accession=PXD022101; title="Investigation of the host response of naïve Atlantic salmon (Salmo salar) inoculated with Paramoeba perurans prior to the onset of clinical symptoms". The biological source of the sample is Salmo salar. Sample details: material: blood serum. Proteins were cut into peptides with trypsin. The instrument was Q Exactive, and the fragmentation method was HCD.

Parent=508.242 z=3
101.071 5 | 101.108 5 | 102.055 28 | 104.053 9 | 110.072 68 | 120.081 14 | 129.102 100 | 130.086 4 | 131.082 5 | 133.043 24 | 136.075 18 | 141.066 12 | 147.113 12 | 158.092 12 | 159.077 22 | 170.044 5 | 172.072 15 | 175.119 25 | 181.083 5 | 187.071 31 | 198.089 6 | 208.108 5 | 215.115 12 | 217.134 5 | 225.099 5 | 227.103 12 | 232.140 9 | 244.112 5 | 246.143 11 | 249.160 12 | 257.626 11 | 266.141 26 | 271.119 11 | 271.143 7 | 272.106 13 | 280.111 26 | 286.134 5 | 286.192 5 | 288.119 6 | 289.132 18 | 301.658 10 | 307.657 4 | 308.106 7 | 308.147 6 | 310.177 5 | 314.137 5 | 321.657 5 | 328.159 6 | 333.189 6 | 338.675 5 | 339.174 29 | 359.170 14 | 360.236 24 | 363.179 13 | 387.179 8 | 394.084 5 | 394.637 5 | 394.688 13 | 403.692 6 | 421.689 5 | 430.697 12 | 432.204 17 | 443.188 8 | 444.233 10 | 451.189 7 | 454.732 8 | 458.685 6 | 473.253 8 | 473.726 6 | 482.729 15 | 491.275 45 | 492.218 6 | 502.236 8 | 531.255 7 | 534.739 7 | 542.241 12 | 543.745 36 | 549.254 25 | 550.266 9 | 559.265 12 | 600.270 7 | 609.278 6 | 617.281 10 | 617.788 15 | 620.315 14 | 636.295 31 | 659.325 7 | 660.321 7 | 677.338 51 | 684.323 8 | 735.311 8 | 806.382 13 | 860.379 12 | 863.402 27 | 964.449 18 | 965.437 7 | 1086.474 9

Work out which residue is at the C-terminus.
Lysine, symbol K.

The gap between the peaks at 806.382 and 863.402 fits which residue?
Difference 57.020, in line with glycine (G) (residue mass 57.021).

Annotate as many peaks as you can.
{"y1 +K": 147.113, "y3 +GR": 360.236, "y4 +M": 491.275, "y4^2": 246.143, "y5 +E": 620.315, "y6 +G": 677.338, "y6^2": 339.174, "y7 +E": 806.382, "y7^2": 403.692, "y8 +G": 863.402, "y8^2": 432.204, "y9 +T": 964.449, "y9^2": 482.729, "y12^2 +NGV": 617.788, "b2 +C(cam)K": 289.132, "b5 +NGV": 559.265, "b7^2 +TG": 359.170, "y1-H2O": 129.102, "y1-NH3": 130.086, "y5-H2O^2": 301.658, "y6-H2O": 659.325, "y7-H2O^2": 394.688, "y9-H2O^2": 473.726, "y12-NH3^2": 609.278, "b2-H2O": 271.119, "b2-NH3": 272.106, "b5-NH3": 542.241, "b6-H2O^2": 321.657, "a1": 133.043, "parent-H2O^3": 502.236, "internal TGE": 288.119, "K immonium": 101.108, "E immonium": 102.055, "M immonium": 104.053}

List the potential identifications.
C(cam)KNGVTGEGEMGRK
Confidence in the match: 99%